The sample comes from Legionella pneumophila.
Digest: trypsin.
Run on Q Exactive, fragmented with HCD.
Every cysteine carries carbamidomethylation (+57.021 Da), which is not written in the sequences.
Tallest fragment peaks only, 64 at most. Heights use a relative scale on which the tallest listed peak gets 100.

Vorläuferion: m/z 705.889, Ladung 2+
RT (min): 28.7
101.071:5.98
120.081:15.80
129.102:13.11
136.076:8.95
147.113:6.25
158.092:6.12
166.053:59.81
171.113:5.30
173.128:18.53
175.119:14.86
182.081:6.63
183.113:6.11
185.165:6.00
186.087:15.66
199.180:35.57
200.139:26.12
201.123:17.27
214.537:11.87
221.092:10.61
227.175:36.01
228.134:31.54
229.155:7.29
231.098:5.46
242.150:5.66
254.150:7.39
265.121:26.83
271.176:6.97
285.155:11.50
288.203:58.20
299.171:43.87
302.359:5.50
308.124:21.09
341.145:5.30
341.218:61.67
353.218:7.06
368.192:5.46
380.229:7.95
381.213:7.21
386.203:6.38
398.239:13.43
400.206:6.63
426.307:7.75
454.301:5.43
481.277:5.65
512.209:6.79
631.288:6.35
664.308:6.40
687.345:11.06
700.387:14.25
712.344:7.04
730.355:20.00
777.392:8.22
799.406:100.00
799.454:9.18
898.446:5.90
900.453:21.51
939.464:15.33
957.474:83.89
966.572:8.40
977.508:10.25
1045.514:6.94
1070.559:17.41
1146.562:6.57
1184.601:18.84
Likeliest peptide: LLNLGTPNNADIR - 99%
Molecular formula: C60H103N19O20; Matched intensity: 57%; Neutral mass: 1409.763 Da; Order taken from the database: P7-D11
Peak annotations:
- y1-NH3, 158.092
- int. LG, 171.113
- y1, 175.119
- int. NA, 186.087
- a2, 199.180
- int. LN-CO, 200.139
- b2, 227.175
- int. LN, 228.134
- y2-NH3, 271.176
- int. NLG, 285.155
- y2, 288.203
- b3, 341.218
- y3-NH3, 386.203
- int. LNLG, 398.239
- y7^2+, 400.206
- a4, 426.307
- b4, 454.301
- int. PNNAD, 512.209
- y7, 799.406
- y8, 900.453
- y9-H2O, 939.464
- y9, 957.474
- y10, 1070.559
- y11, 1184.601